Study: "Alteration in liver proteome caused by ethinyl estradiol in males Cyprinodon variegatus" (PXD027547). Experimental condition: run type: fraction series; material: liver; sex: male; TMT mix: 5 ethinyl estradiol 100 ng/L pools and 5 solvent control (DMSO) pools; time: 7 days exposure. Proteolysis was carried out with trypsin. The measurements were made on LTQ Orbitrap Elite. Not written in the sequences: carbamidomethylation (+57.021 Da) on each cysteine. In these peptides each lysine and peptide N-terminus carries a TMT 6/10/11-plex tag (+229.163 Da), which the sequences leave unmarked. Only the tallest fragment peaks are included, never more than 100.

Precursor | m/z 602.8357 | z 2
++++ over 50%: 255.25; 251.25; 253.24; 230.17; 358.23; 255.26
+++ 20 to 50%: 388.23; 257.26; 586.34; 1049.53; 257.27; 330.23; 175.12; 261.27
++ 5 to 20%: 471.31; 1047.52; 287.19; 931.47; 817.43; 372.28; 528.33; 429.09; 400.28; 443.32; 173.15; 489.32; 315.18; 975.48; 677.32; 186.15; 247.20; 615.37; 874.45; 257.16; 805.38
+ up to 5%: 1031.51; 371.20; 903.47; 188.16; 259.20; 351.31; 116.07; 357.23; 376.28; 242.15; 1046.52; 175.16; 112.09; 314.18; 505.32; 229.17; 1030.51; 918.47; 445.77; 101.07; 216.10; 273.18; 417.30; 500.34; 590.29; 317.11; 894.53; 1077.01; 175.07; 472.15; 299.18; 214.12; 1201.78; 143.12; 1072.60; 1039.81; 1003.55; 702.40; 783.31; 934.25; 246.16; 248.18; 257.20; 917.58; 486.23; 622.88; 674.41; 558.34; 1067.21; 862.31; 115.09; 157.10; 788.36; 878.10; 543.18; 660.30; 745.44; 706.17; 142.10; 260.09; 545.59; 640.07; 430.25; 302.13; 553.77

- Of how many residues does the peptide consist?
  Number of residues: 10.

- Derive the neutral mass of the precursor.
  M = (m/z − 1.00728) × 2 = 1203.657 Da.

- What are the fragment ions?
  m/z 175.12: y1
m/z 388.23: y4
m/z 590.29: y6
m/z 677.32: y7
m/z 805.38: y8
m/z 918.47: y9
m/z 287.19: b1
m/z 400.28: b2
m/z 528.33: b3
m/z 615.37: b4
m/z 702.40: b5
m/z 817.43: b6
m/z 874.45: b7
m/z 931.47: b8
m/z 257.16: y2-NH3
m/z 314.18: y3-NH3
m/z 371.20: y4-NH3
m/z 486.23: y5-NH3
m/z 660.30: y7-NH3
m/z 788.36: y8-NH3
m/z 259.20: a1
m/z 372.28: a2
m/z 500.34: a3
m/z 674.41: a5
m/z 101.07: immonium Q
m/z 112.09: immonium R-NH3
m/z 230.17: tag ion

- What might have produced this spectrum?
  GIQSSDGGVR (0.90)